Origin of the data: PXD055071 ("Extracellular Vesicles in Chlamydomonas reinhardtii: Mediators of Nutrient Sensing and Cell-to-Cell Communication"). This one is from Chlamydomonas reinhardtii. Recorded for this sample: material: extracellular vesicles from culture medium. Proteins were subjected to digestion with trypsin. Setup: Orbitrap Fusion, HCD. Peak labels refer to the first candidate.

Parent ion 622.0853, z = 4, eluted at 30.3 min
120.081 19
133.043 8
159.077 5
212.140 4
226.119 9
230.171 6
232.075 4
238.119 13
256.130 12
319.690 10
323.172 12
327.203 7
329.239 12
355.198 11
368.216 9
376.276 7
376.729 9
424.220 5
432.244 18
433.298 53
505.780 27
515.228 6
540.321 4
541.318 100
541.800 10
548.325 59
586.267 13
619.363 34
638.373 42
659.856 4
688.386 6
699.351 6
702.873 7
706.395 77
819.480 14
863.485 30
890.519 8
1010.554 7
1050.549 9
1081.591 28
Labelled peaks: b3 = 541.32; y5 = 706.40; y3 = 548.33; y2 = 433.30; b4 = 638.37; y4 = 619.36; b6 = 863.49; b8 = 1081.59; F immonium = 120.08; y6 = 819.48; int. PSAVC(cam)A = 586.27; int. APS-H2O = 238.12; int. APS = 256.13; b1 = 329.24; int. PPQ = 323.17; int. PSAV = 355.20; y8 = 1050.55; int. PQ = 226.12; y7 = 890.52; C(cam) immonium = 133.04; y1 = 376.28; b7 = 1010.55; y12++ = 702.87; intact tag = 230.17; y5-H2O = 688.39; int. PSAVC(cam) = 515.23; int. SA = 159.08; int. C(cam)A = 232.08
Leading candidate: (tmt)-VPDPPQFAPSAVC(cam)AISADGK(tmt)
Match confidence: very strong
Calculated monoisotopic mass: 2484.3088 Da | Share of listed intensity explained: 84% | Cleavages seen: 14 of 19 | Neutral mass: 2484.312 Da | Residues the ladder does not order: P2-D3, P5-Q6, P9-V12